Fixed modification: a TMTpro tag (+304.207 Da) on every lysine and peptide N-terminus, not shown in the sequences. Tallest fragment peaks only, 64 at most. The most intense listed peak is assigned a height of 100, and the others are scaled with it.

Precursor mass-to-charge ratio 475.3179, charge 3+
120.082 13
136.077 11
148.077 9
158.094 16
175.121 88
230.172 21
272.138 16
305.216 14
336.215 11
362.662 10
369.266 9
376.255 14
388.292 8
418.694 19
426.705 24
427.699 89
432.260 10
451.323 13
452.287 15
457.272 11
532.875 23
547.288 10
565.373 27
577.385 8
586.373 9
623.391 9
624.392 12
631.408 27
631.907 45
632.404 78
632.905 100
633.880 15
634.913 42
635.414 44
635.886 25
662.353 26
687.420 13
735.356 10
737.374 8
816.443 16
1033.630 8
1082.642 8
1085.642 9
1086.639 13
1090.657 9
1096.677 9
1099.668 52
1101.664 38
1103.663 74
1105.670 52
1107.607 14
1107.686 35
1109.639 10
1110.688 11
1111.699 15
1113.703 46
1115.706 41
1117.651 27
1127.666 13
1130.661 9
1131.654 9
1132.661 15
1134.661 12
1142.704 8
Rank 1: KTLLANR (probable)
Mods: only the fixed ones | Chemical formula: C51[13C]14H116N14[15N]4O16 | Calculated mass: 1422.9168 Da | Bonds covered: 4 of 6 | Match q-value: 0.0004 | Protein match: Magnesium transporter MRS2 homolog, mitochondrial (Mrs2, Q5NCE8) | Position in protein: 405-411 | Species: Mus musculus | Observed mass: 1422.932 Da | Residues the ladder does not order: A5-N6
Peak assignments: y1-NH3 (158.094) | y1 (175.121) | y2-NH3 (272.138) | whole tag (305.216) | b1^2 (369.266) | b4^2 (532.875) | y5 (586.373) | y6 (687.420)

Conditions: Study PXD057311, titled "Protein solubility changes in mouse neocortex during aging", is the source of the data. Taxonomy: Mus musculus. Sample details: run type: fraction series; material: neocortex; fraction: basic pH fraction 30. The protease here was trypsin. Instrument: Orbitrap Exploris 480; fragmentation: HCD.